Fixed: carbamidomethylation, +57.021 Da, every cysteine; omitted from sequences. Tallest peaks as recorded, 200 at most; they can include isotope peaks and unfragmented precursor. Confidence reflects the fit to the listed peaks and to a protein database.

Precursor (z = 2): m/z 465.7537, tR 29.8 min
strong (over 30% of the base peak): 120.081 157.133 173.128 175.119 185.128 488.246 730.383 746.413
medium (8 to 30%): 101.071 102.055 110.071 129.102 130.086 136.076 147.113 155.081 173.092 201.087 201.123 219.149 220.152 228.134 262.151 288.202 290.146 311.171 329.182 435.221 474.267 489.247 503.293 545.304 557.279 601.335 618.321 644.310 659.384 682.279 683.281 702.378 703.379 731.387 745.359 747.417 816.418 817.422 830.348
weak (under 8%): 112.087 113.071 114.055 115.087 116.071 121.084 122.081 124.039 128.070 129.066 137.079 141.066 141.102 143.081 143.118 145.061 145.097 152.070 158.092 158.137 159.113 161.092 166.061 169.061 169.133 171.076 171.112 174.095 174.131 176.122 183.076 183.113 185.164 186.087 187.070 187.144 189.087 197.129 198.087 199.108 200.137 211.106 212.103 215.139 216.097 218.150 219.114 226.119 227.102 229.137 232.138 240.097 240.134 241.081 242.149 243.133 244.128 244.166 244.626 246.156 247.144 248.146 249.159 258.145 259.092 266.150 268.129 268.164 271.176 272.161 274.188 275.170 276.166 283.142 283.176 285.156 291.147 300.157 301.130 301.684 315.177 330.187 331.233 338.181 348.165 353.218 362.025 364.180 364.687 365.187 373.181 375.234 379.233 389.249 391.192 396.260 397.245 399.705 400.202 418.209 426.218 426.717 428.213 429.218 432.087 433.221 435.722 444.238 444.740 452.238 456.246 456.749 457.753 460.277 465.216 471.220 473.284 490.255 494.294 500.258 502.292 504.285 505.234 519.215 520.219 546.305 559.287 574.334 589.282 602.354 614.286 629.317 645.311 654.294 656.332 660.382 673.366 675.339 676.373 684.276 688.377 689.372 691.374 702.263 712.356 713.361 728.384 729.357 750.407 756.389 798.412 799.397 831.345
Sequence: SLGQAGEIR
ID confidence: 0.95
Modified residues: none; Intensity explained: 19%; Cleavages seen: 6 of 8; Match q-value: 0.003; Protein: RAP domain-containing protein (AXG93_2415s1150, A0A176VXB7); Residues: 282-290; Taxon: Marchantia polymorpha; Precursor neutral mass: 929.493 Da
Marked peaks: 101.071 -> imm(Q), 102.055 -> imm(E), 112.087 -> imm(R-NH3), 158.092 -> y1-NH3, 173.128 -> a2, 174.131 -> a2 13C, 175.119 -> y1, 176.122 -> y1 13C, 183.113 -> b2-H2O, 201.123 -> b2, 240.134 -> b3-H2O, 258.145 -> b3, 271.176 -> y2-NH3, 288.202 -> y2, 456.749 -> precursor-H2O^2, 474.267 -> y4, 545.304 -> y5, 546.305 -> y5 13C, 656.332 -> y6-NH3, 673.366 -> y6, 713.361 -> y7-NH3, 730.383 -> y7, 731.387 -> y7 13C, 756.389 -> b8
Probable co-eluting peptide: AISGVQTVR, 2+, precursor 465.77. Ions: 185.128 -> b2, 272.161 -> b3, 274.188 -> y2, 329.182 -> b4, 375.234 -> y3, 503.293 -> y4, 659.384 -> y6, 746.413 -> y7

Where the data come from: The specimen is from Marchantia polymorpha. The sample: run type: fraction series; material: thallus with rhizoids; pooled conditions: Tak-1, Tak-2, Mpfer-1, Mpmri-1; extract: strong cation exchange fractionation; fraction: SCX fraction 6. Proteolysis was carried out with trypsin. MS instrument: Q Exactive Plus | fragmentation: HCD.